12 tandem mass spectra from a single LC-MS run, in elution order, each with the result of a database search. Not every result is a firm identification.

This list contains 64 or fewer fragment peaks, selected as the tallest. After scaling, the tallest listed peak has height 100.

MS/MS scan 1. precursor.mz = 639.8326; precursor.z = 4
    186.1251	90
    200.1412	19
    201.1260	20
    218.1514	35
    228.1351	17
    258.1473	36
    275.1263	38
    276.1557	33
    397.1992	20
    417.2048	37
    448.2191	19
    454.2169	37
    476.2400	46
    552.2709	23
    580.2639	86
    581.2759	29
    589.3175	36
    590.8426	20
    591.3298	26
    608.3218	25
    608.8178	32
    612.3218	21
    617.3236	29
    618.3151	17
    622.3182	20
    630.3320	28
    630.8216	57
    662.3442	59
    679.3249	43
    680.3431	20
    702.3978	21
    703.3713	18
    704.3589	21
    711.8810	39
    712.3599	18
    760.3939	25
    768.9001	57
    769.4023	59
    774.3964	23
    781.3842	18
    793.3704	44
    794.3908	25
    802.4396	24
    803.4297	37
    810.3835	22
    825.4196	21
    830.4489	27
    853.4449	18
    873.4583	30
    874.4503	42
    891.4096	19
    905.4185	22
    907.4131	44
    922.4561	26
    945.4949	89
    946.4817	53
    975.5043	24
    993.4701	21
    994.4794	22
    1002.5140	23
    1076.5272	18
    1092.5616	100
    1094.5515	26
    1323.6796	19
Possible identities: {"HHAAYVNNLNVTEEK[Methyl]YQEALAK": "15%", "HHAAYVNNLNVTEE[Methyl]KYQEALAK": "5%", "HHAAYVNNLNVTEEKYQE[Methyl]ALAK": "5%", "HHAAYVNNLNVTE[Methyl]EKYQEALAK": "5%"}
Identified fragments (best match):
* 218.1514 = y2
* 1323.6796 = y11
* 662.3442 = y11^2
* 711.8810 = y12^2
* 768.9001 = y13^2
* 275.1263 = b2
* 417.2048 = b4
* 580.2639 = b5
* 679.3249 = b6
* 793.3704 = b7
* 907.4131 = b8
* 454.2169 = b8^2
* 200.1412 = y2-H2O
* 201.1260 = y2-NH3
* 703.3713 = y12-NH3^2
* 760.3939 = y13-NH3^2
* 873.4583 = y15-H2O^2
* 552.2709 = a5
* 448.2191 = internal-AYVN
* 769.4023 = y13^2 iso1

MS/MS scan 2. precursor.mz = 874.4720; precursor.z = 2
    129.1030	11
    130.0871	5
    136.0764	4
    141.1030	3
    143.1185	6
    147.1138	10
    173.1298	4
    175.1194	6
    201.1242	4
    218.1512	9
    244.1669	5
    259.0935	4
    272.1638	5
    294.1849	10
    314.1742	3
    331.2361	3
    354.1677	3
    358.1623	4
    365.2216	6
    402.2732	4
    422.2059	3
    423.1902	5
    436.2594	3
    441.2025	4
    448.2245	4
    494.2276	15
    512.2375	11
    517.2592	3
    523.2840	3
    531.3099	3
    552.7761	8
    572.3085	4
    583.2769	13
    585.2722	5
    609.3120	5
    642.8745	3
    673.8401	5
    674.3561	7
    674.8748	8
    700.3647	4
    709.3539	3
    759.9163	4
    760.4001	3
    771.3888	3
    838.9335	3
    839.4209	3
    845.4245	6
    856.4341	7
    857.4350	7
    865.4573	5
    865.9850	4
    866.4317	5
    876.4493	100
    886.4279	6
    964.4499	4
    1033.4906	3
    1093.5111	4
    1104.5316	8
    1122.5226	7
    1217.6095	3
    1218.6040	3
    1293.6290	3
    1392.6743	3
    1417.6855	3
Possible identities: {"AQTK[Methyl]EQADFAIEALAK": "55%", "AQTK[Methyl]EQADFALEALAK": "25%", "AQTKE[Methyl]QADFALEALAK": "10%"}
Identified fragments (best match):
* 147.1138 = y1
* 218.1512 = y2
* 331.2361 = y3
* 402.2732 = y4
* 531.3099 = y5
* 838.9335 = y15^2
* 572.3085 = b5
* 700.3647 = b6
* 771.3888 = b7
* 886.4279 = b8
* 1033.4906 = b9
* 517.2592 = b9^2
* 1104.5316 = b10
* 552.7761 = b10^2
* 1217.6095 = b11
* 609.3120 = b11^2
* 673.8401 = b12^2
* 1417.6855 = b13
* 709.3539 = b13^2
* 129.1030 = y1-H2O
* 130.0871 = y1-NH3
* 201.1242 = y2-NH3
* 865.4573 = p-H2O^2
* 314.1742 = internal-AIE
* 1218.6040 = b11 iso1

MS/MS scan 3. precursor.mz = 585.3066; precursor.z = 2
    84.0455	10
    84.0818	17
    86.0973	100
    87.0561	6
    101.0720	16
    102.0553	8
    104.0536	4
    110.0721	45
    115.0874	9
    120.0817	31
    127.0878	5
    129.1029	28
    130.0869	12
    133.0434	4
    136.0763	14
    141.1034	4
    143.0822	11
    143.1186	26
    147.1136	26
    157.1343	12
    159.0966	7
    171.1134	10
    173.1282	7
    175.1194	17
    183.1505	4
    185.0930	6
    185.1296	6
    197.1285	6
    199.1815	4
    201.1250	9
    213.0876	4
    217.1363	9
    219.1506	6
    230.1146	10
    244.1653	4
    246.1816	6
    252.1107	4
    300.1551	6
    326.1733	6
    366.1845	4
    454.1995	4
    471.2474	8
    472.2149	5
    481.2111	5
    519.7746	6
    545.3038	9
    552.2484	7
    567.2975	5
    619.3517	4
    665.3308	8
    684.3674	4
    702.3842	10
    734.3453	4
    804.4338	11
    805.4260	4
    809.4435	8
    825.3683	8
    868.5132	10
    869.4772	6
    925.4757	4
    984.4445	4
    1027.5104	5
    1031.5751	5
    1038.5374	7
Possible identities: {"[Formyl]-SLHDALC[Carbamidomethyl]VVK": "80%"}
Identified fragments:
* 147.1136 = y1
* 246.1816 = y2
* 804.4338 = y7
* 471.2474 = y8^2
* 366.1845 = b3
* 481.2111 = b4
* 552.2484 = b5
* 665.3308 = b6
* 825.3683 = b7
* 129.1029 = y1-H2O
* 130.0869 = y1-NH3
* 201.1250 = a2
* 300.1551 = internal-DAL
* 84.0818 = Imm-K-NH3
* 86.0973 = Imm-L/I
* 110.0721 = Imm-H
* 133.0434 = Imm-C(cam)

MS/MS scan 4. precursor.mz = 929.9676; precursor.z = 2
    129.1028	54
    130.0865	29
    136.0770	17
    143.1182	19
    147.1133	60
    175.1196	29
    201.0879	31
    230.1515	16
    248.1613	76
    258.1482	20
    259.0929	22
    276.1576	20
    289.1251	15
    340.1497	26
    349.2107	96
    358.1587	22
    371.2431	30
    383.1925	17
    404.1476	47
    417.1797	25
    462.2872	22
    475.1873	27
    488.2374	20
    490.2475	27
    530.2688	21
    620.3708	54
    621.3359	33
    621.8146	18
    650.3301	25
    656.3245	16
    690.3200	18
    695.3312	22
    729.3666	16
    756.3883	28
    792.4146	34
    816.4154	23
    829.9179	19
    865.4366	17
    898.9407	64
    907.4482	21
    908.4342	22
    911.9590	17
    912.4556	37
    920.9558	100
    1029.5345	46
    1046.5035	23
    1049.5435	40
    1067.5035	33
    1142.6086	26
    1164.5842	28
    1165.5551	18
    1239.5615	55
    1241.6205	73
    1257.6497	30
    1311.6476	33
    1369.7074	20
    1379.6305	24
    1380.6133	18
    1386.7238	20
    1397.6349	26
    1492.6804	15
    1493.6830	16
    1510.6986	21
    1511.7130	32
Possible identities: {"EAFSLFDK[Methyl]DGDGTITTK": "85%"}
PTMs: methylation on K8
Formula: C82H127N19O30
Bond coverage: 13 of 16
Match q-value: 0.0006
Identified fragments:
* 147.1133 = y1
* 248.1613 = y2
* 349.2107 = y3
* 462.2872 = y4
* 620.3708 = y6
* 792.4146 = y8
* 907.4482 = y9
* 1049.5435 = y10
* 1164.5842 = y11
* 1311.6476 = y12
* 656.3245 = y12^2
* 756.3883 = y14^2
* 829.9179 = y15^2
* 865.4366 = y16^2
* 201.0879 = b2
* 695.3312 = b6
* 1067.5035 = b9
* 1239.5615 = b11
* 1397.6349 = b13
* 1510.6986 = b14
* 129.1028 = y1-H2O
* 130.0865 = y1-NH3
* 230.1515 = y2-H2O
* 417.1797 = b4-H2O
* 530.2688 = b5-H2O
* 1379.6305 = b13-H2O
* 1380.6133 = b13-NH3
* 690.3200 = b13-H2O^2
* 1492.6804 = b14-H2O
* 1493.6830 = b14-NH3
* 920.9558 = p-H2O^2
* 258.1482 = internal-DK[Methyl]
* 1511.7130 = b14 iso1

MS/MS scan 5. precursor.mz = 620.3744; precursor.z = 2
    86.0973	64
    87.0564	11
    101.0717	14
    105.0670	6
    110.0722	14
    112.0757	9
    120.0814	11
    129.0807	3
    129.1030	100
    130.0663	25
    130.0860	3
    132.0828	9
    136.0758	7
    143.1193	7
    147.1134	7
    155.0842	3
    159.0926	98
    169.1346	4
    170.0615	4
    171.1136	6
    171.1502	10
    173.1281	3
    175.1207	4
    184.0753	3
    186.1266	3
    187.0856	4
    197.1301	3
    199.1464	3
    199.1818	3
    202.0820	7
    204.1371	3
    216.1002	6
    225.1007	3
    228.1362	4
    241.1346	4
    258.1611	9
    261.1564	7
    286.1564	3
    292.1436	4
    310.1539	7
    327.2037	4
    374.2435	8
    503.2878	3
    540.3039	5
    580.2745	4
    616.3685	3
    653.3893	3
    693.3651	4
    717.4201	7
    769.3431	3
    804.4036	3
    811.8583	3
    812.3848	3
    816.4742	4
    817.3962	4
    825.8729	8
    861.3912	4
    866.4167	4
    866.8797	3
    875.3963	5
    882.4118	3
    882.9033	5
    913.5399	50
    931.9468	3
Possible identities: {"GIK[Formyl]PVTLELGGK": "80%", "[Formyl]-GIKPVTLELGGK": "10%"}
Identified fragments (best match):
* 147.1134 = y1
* 204.1371 = y2
* 261.1564 = y3
* 374.2435 = y4
* 503.2878 = y5
* 616.3685 = y6
* 717.4201 = y7
* 816.4742 = y8
* 913.5399 = y9
* 171.1136 = b2
* 327.2037 = b3
* 129.1030 = y1-H2O
* 130.0860 = y1-NH3
* 186.1266 = y2-H2O
* 143.1193 = a2
* 228.1362 = internal-LGG
* 540.3039 = internal-PVTLE
* 653.3893 = internal-PVTLEL
* 86.0973 = Imm-L/I

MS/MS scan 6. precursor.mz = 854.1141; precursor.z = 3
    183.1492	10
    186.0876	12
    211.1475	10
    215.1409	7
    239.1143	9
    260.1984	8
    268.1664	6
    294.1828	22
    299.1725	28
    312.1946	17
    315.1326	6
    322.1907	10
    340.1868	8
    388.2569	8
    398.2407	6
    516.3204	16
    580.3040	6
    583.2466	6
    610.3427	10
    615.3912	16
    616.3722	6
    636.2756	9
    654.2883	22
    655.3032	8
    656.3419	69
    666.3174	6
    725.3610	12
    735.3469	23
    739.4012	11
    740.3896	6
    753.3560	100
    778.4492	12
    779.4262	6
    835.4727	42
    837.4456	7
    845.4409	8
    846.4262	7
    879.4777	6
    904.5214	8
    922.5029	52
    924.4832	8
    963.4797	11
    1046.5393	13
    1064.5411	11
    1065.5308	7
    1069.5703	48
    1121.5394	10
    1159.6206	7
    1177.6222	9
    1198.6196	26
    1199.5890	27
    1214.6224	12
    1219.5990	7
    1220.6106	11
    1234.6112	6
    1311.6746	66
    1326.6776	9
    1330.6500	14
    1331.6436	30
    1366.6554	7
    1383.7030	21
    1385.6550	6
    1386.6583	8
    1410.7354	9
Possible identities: no confident match

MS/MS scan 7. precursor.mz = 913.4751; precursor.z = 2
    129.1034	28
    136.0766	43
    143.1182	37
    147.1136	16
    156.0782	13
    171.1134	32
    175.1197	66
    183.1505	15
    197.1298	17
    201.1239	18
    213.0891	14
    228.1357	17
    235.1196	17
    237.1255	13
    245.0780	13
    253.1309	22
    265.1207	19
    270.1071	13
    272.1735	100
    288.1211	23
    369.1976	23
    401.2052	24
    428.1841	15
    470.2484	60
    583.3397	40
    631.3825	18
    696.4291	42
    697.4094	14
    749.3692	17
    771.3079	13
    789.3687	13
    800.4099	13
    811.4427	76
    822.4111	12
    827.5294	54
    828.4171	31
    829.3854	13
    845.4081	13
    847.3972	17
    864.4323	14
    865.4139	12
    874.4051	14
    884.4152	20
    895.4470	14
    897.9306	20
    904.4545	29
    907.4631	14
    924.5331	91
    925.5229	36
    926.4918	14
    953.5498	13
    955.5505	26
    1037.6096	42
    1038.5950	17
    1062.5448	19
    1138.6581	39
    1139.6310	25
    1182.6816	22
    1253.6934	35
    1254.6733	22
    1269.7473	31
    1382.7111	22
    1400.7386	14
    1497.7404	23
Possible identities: {"GLGTDEDTIIDIITH[Carbamidomethyl]R": "90%"}
PTMs: carbamidomethylation on H15
Formula: C77H128N22O29
Bond coverage: 13 of 15
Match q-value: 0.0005
Identified fragments:
* 175.1197 = y1
* 369.1976 = y2
* 470.2484 = y3
* 583.3397 = y4
* 811.4427 = y6
* 924.5331 = y7
* 1037.6096 = y8
* 1138.6581 = y9
* 1253.6934 = y10
* 1382.7111 = y11
* 1497.7404 = y12
* 749.3692 = y12^2
* 828.4171 = y14^2
* 171.1134 = b2
* 228.1357 = b3
* 771.3079 = b8-H2O
* 884.4152 = b9-H2O
* 143.1182 = a2
* 904.4545 = p-H2O^2
* 245.0780 = internal-DE

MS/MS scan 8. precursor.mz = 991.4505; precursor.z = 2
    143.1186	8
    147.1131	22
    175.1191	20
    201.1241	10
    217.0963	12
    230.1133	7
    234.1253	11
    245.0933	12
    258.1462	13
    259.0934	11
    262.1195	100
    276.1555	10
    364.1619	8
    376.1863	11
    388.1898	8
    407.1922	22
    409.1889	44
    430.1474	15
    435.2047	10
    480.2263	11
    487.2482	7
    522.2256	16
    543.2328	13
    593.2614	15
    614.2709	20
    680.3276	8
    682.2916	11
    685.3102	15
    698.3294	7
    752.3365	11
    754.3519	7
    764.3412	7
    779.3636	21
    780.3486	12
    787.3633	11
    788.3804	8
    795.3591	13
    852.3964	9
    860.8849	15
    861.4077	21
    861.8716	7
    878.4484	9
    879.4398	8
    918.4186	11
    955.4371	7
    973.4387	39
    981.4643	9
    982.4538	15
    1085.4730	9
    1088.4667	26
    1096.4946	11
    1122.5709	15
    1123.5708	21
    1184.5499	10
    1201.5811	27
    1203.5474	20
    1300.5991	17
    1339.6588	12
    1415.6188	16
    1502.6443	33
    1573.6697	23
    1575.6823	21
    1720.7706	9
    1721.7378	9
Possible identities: {"FNFASDVLDH[Carbamidomethyl]WADMEK": "90%"}
PTMs: carbamidomethylation on H10
Formula: C89H124N22O28S
Bond coverage: 13 of 15
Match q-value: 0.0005
Identified fragments:
* 147.1131 = y1
* 276.1555 = y2
* 407.1922 = y3
* 522.2256 = y4
* 593.2614 = y5
* 973.4387 = y7
* 1088.4667 = y8
* 1300.5991 = y10
* 1415.6188 = y11
* 1502.6443 = y12
* 1573.6697 = y13
* 787.3633 = y13^2
* 1720.7706 = y14
* 860.8849 = y14^2
* 262.1195 = b2
* 409.1889 = b3
* 480.2263 = b4
* 682.2916 = b6
* 1203.5474 = b10
* 1575.6823 = b13
* 258.1462 = y2-H2O
* 245.0933 = b2-NH3
* 234.1253 = a2
* 982.4538 = p-H2O^2

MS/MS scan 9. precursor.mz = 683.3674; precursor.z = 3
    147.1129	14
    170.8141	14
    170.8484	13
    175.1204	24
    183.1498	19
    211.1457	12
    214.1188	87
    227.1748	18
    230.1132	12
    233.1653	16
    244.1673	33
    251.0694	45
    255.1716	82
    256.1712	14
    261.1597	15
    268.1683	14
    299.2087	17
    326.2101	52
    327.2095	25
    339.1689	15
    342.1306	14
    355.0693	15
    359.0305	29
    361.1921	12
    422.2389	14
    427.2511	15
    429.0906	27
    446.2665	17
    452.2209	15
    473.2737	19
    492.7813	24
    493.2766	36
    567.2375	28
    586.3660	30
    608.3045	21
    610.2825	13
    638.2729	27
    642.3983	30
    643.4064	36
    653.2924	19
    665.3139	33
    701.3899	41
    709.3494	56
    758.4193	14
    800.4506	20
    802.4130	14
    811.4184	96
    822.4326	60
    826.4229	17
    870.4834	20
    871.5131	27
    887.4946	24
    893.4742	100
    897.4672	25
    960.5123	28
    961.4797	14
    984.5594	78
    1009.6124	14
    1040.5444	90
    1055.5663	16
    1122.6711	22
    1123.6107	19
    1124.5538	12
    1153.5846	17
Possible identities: {"[Formyl]-ILATPPQEDAPSVDIANIR": "85%"}
PTMs: formylation on the N-terminus
Formula: C89H146N24O31
Bond coverage: 11 of 18
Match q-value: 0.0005
Identified fragments:
* 175.1204 = y1
* 473.2737 = y4
* 586.3660 = y5
* 701.3899 = y6
* 800.4506 = y7
* 887.4946 = y8
* 984.5594 = y9
* 492.7813 = y9^2
* 1055.5663 = y10
* 811.4184 = y15^2
* 897.4672 = y17^2
* 255.1716 = b2
* 326.2101 = b3
* 427.2511 = b4
* 870.4834 = y8-NH3
* 1153.5846 = y11-NH3
* 802.4130 = y15-H2O^2
* 227.1748 = a2

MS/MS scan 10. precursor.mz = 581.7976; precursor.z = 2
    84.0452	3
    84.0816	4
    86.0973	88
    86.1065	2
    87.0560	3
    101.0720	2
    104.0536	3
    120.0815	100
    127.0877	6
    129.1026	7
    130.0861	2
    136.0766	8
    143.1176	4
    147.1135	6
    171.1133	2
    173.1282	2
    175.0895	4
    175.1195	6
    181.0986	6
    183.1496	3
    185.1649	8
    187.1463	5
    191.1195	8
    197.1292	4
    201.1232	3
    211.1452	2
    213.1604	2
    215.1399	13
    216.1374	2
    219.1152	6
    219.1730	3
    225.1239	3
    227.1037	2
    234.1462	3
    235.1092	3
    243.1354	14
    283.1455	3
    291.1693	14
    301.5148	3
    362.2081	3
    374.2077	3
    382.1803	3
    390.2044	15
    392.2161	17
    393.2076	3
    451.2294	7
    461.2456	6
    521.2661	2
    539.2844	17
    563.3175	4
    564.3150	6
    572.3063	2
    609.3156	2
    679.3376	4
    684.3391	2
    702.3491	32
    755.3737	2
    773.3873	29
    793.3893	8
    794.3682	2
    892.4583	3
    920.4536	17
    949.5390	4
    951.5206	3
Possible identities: {"[Formyl]-TIFAYFTGSK": "90%"}
PTMs: formylation on the N-terminus
Formula: C56H79N11O16
Bond coverage: 8 of 9
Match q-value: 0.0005
Identified fragments:
* 147.1135 = y1
* 234.1462 = y2
* 291.1693 = y3
* 392.2161 = y4
* 539.2844 = y5
* 702.3491 = y6
* 773.3873 = y7
* 920.4536 = y8
* 243.1354 = b2
* 390.2044 = b3
* 461.2456 = b4
* 129.1026 = y1-H2O
* 130.0861 = y1-NH3
* 216.1374 = y2-H2O
* 374.2077 = y4-H2O
* 684.3391 = y6-H2O
* 755.3737 = y7-H2O
* 225.1239 = b2-H2O
* 215.1399 = a2
* 362.2081 = a3
* 191.1195 = internal-FA-CO
* 219.1152 = internal-FA
* 235.1092 = internal-AY
* 382.1803 = internal-FAY
* 84.0816 = Imm-K-NH3
* 86.0973 = Imm-L/I
* 120.0815 = Imm-F
* 136.0766 = Imm-Y

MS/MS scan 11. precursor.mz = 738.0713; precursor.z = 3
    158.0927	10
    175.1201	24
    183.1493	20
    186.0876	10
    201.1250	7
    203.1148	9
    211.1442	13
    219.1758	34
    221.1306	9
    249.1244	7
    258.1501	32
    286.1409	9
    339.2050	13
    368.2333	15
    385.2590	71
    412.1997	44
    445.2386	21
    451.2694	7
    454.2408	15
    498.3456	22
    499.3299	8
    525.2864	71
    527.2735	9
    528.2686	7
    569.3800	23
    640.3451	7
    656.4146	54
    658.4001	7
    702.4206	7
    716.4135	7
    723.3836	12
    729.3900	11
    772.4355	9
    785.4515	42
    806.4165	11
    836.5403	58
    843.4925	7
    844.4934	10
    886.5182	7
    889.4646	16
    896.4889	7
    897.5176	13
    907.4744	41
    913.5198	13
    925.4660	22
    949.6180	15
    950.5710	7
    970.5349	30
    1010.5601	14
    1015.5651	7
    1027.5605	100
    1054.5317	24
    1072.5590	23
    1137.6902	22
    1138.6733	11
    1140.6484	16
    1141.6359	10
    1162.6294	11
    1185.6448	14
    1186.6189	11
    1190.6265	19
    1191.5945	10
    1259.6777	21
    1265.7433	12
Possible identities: {"[Formyl]-VFHLPTTTFIGGQESALPLR": "85%"}
PTMs: formylation on the N-terminus
Formula: C102H158N26O29
Bond coverage: 13 of 19
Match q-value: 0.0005
Identified fragments:
* 175.1201 = y1
* 385.2590 = y3
* 498.3456 = y4
* 569.3800 = y5
* 656.4146 = y6
* 785.4515 = y7
* 913.5198 = y8
* 970.5349 = y9
* 1027.5605 = y10
* 1140.6484 = y11
* 412.1997 = b3
* 525.2864 = b4
* 723.3836 = b6
* 1072.5590 = b9
* 1185.6448 = b10
* 158.0927 = y1-NH3
* 368.2333 = y3-NH3
* 896.4889 = y8-NH3
* 806.4165 = b7-H2O
* 907.4744 = b8-H2O
* 454.2408 = b8-H2O^2
* 1054.5317 = b9-H2O
* 183.1493 = internal-LP-CO
* 186.0876 = internal-GQ
* 211.1442 = internal-LP
* 221.1306 = internal-TF-CO
* 249.1244 = internal-TF

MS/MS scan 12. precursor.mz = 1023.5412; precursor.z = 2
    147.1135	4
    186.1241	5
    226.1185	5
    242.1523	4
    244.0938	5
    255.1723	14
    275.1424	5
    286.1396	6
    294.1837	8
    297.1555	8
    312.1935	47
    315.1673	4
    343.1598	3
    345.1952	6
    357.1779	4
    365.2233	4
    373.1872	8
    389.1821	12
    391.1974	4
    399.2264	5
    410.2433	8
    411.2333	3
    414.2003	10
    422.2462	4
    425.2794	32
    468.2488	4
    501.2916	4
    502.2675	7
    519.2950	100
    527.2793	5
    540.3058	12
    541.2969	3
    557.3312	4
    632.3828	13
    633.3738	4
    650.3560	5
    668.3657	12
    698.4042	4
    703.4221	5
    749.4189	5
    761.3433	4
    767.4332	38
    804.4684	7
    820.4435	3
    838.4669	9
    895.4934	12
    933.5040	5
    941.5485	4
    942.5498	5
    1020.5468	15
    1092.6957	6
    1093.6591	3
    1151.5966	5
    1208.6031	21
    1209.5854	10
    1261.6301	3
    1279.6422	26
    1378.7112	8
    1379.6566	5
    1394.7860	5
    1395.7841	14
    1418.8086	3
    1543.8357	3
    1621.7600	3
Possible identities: {"[Formyl]-IIGLDQVAGMSETALPGAFK": "90%"}
PTMs: formylation on the N-terminus
Formula: C91H148N22O29S
Bond coverage: 18 of 19
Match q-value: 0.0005
Identified fragments:
* 147.1135 = y1
* 294.1837 = y2
* 365.2233 = y3
* 422.2462 = y4
* 519.2950 = y5
* 632.3828 = y6
* 703.4221 = y7
* 804.4684 = y8
* 933.5040 = y9
* 1020.5468 = y10
* 1151.5966 = y11
* 1208.6031 = y12
* 1279.6422 = y13
* 1378.7112 = y14
* 255.1723 = b2
* 312.1935 = b3
* 425.2794 = b4
* 540.3058 = b5
* 668.3657 = b6
* 767.4332 = b7
* 838.4669 = b8
* 895.4934 = b9
* 502.2675 = y5-NH3
* 1261.6301 = y13-H2O
* 650.3560 = b6-H2O
* 749.4189 = b7-H2O
* 226.1185 = internal-PGA
* 244.0938 = internal-DQ
* 286.1396 = internal-GLD
* 357.1779 = internal-LDQ
* 373.1872 = internal-PGAF
* 399.2264 = internal-IGLD
* 414.2003 = internal-GLDQ

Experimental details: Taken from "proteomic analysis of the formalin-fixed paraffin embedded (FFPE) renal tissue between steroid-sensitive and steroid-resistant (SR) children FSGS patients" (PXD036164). The sample analysed here came from Homo sapiens. Experimental condition: material: kidney biopsy, formalin-fixed paraffin-embedded; clinical group: focal segmental glomerulosclerosis (children). Peptides were produced with trypsin as the protease. The spectra come from Q Exactive HF, and fragmentation was by HCD.